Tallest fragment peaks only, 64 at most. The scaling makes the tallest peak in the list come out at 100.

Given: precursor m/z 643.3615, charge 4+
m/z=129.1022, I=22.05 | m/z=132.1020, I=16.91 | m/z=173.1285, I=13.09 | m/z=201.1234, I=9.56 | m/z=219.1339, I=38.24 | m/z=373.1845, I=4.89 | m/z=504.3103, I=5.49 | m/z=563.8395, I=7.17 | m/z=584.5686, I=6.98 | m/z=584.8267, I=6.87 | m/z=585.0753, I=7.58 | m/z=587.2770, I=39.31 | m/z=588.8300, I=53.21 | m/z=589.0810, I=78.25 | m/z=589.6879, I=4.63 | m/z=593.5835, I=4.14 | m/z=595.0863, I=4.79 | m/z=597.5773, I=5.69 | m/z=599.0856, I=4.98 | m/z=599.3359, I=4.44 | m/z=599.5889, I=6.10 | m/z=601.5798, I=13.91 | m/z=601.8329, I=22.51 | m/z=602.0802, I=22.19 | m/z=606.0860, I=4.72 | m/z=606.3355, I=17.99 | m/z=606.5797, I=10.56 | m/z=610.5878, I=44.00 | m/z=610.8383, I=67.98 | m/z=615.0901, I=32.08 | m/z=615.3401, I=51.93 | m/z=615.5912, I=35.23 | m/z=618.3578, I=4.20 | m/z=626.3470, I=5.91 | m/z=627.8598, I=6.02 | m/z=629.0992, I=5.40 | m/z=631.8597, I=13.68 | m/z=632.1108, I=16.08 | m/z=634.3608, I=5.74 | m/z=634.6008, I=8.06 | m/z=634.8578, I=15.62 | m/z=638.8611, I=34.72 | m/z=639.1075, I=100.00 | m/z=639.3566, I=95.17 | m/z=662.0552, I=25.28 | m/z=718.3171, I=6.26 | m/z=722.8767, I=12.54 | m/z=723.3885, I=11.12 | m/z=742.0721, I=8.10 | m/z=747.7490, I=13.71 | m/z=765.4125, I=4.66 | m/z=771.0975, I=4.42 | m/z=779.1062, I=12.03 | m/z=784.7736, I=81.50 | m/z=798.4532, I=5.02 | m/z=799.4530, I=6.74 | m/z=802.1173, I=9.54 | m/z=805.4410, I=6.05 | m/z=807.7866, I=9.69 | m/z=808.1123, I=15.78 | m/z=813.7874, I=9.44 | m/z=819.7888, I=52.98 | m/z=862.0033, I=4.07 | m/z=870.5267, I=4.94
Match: RSEVDMLKIRSEFKRKYGKSL [90%]
Modified residues: none
Calculated mass: 2569.4163 Da
Explained intensity: 41%
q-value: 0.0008
Neutral mass: 2569.417 Da
Peak assignments: 132.1020: y1+, 201.1234: y2-H2O+, 219.1339: y2+, 373.1845: b3+, 563.8395: y9++, 587.2770: b5+, 606.3355: b10-NH3++, 638.8611: prec-H2O++++, 639.1075: prec-NH3++++, 639.3566: prec-NH3++++ 13C, 662.0552: y16+++, 718.3171: b6+, 722.8767: b12++, 742.0721: b18+++, 784.7736: b19+++, 805.4410: y20+++, 813.7874: b20+++, 862.0033: y14-NH3++, 870.5267: y14++

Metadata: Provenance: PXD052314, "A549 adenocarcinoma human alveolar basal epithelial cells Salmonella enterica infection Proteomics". Organisms in this study: Escherichia coli and Homo sapiens. Sample details: strain: A549; material: cells. Peptides analyzed as is, no protease digest. The mass spectrometer used was Orbitrap Exploris 480, with HCD as the fragmentation method.